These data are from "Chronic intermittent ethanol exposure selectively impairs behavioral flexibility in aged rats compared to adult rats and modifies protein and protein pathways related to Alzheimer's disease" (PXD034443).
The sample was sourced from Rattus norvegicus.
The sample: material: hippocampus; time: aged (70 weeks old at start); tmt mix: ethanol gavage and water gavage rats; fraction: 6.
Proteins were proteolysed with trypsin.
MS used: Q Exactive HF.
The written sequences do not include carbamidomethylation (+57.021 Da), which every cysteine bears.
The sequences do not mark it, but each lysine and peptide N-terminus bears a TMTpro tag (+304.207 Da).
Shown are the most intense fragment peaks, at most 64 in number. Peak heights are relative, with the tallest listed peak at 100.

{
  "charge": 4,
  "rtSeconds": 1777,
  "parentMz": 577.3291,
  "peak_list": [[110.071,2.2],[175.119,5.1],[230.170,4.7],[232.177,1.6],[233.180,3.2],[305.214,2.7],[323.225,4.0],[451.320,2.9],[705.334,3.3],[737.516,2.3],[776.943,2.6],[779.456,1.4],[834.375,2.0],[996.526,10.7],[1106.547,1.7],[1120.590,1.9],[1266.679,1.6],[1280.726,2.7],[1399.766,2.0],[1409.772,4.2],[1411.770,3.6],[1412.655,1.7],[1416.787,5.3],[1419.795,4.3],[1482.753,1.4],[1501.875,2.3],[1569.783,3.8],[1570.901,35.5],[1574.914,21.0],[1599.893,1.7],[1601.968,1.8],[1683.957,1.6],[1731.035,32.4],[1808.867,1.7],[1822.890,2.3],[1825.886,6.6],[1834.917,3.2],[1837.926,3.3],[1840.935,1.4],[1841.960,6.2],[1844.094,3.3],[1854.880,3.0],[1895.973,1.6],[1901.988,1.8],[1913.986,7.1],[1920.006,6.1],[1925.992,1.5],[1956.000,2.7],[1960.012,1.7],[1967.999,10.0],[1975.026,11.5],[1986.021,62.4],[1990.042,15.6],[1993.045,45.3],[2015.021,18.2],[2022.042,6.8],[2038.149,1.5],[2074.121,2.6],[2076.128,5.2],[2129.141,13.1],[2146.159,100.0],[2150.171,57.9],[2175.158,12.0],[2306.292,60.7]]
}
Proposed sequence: KSSEKEELCQR (fairly confident, 90%)
Elemental formula: C79[13C]21H171N21[15N]6O31S
Theoretical neutral mass: 2305.2882 Da
Mass error: -0.4 ppm
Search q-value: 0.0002
Measured neutral mass: 2305.287 Da
Order not shown by the fragments: S3-E4, E7-L8, C9-Q10
Identified fragments:
175.119: y1+
305.214: cleaved tag
705.334: y5+
737.516: b1+
834.375: y6+
1266.679: y7+
1482.753: y9+
1569.783: y10+
1601.968: b6+
1844.094: b8+
2306.292: p+